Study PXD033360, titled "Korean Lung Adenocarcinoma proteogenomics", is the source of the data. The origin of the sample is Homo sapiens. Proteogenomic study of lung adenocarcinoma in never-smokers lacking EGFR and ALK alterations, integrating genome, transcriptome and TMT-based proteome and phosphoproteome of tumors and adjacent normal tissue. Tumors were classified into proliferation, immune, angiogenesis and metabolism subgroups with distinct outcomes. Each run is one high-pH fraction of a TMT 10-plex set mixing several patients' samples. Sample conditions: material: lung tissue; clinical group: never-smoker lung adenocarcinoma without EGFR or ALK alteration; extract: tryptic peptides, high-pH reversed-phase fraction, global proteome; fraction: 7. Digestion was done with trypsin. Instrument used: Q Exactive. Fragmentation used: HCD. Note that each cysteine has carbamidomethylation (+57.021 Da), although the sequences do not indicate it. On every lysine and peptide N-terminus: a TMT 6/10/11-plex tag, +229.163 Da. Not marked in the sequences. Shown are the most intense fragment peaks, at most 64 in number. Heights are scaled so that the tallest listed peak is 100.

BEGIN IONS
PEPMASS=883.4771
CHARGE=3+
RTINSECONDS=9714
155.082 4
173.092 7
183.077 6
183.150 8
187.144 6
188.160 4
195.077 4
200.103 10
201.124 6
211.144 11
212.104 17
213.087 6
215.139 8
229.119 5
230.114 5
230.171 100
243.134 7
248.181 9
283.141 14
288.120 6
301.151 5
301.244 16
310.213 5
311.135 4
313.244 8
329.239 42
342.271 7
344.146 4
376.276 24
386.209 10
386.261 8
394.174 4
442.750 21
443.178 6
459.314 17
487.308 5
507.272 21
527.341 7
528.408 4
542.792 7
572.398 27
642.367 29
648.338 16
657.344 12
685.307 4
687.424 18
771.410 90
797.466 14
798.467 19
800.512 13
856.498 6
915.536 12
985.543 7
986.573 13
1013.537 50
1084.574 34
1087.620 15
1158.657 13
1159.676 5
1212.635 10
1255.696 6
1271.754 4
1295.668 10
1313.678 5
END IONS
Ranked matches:
#1 VPTDEIEAQTLATADLDLM(ox)K (0.90)
Elemental formula: C109[13C]8H196N24[15N]2O40S
Monoisotopic mass: 2647.4032 Da
Intensity explained: 65%
Bond coverage: 9 of 19
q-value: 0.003
Taxon: Homo sapiens
Peak assignments: [(230.171, "tag ion"), (283.141, "internal-AQT-H2O"), (288.120, "internal-TAD"), (301.151, "internal-AQT"), (301.244, "a1"), (329.239, "b1"), (344.146, "internal-DLD"), (376.276, "y1"), (443.178, "internal-PTDE"), (459.314, "y2-CH4SO"), (527.341, "b3"), (572.398, "y3-CH4SO"), (642.367, "b4"), (685.307, "internal-PTDEIE"), (687.424, "y4-CH4SO"), (771.410, "b5"), (800.512, "y5-CH4SO"), (915.536, "y6-CH4SO"), (985.543, "a7"), (986.573, "y7-CH4SO"), (1013.537, "b7"), (1084.574, "b8"), (1087.620, "y8-CH4SO"), (1158.657, "y9-CH4SO"), (1212.635, "b9"), (1295.668, "b10-H2O"), (1313.678, "b10")]